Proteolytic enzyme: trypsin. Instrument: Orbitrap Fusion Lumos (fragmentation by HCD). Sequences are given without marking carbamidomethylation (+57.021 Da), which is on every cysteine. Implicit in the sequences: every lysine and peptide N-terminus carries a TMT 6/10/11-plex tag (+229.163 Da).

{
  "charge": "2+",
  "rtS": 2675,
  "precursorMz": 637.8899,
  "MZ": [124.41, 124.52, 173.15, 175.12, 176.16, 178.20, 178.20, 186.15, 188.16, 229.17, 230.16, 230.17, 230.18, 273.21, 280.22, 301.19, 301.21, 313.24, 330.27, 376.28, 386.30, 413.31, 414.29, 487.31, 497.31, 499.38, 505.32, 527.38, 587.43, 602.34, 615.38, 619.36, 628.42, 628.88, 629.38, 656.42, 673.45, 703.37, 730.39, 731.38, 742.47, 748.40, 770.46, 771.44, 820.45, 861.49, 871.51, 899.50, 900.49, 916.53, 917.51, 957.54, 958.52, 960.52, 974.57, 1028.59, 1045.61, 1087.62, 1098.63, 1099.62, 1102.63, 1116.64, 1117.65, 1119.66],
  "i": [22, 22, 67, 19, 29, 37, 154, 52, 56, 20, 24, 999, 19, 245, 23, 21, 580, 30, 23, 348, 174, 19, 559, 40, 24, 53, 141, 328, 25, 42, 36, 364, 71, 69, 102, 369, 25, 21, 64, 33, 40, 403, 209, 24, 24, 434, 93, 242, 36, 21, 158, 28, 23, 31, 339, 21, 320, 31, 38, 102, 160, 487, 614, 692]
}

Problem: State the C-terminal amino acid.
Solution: It is lysine (K).

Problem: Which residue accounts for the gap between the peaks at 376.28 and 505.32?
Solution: A residue mass of 129.04, that of glutamate (E), matches the observed gap of 129.04.

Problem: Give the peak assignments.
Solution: 376.28 is y_1 +K, 505.32 is y_2 +E, 619.36 is y_3 +N, 748.40 is y_4 +E, 861.49 is y_5 +L, 974.57 is y_6 +L, 301.21 is b_1 +A, 414.29 is b_2 +L, 527.38 is b_3 +L, 656.42 is b_4 +E, 770.46 is b_5 +N, 899.50 is b_6 +E, 487.31 is y_2-H2O, 602.34 is y_3-NH3, 730.39 is y_4-H2O, 731.38 is y_4-NH3, 957.54 is y_6-NH3, 273.21 is a_1, 386.30 is a_2, 499.38 is a_3, 628.42 is a_4, 742.47 is a_5, 871.51 is a_6, 628.88 is p-H2O++, 629.38 is p-NH3++, 230.17 is intact tag

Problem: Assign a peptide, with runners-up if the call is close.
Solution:
1) ALLENEK - 99%

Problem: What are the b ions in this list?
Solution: b1, b2, b3, b4, b5 and b6.

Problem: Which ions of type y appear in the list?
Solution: y1, y2, y3, y4, y5 and y6.